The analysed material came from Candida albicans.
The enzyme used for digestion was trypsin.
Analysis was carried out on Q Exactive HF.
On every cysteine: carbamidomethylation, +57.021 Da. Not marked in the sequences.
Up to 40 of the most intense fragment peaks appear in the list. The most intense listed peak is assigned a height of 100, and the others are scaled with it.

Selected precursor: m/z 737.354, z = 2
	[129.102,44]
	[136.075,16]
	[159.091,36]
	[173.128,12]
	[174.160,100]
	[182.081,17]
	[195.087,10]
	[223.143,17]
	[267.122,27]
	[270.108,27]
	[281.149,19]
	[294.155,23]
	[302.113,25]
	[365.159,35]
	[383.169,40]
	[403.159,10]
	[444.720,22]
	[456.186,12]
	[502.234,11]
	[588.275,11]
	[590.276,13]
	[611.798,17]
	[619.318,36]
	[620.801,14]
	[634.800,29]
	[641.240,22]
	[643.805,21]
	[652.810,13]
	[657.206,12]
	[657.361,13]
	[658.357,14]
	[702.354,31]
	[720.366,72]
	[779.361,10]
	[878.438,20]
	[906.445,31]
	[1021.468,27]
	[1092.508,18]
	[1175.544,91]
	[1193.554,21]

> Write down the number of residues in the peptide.
Its length is 13 residues.

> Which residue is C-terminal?
Y (tyrosine).

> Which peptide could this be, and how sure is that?
1) HGVPDLTWDATVY - 99%

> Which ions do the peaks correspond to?
136.075 imm(Y), 159.091 imm(W), 182.081 y1+, 195.087 b2+, 281.149 y2+, 294.155 b3+, 302.113 int WD, 403.159 int TWD, 444.720 b8-H2O++, 502.234 b9-H2O++, 588.275 b11-H2O++, 619.318 b6+, 702.354 b7-H2O+, 720.366 b7+, 906.445 b8+, 1021.468 b9+, 1092.508 b10+, 1175.544 b11-H2O+, 1193.554 b11+

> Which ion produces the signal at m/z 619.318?
For m/z 619.318, the assignment is b6+: the first 6 residues (HGVPDL), charge 1+.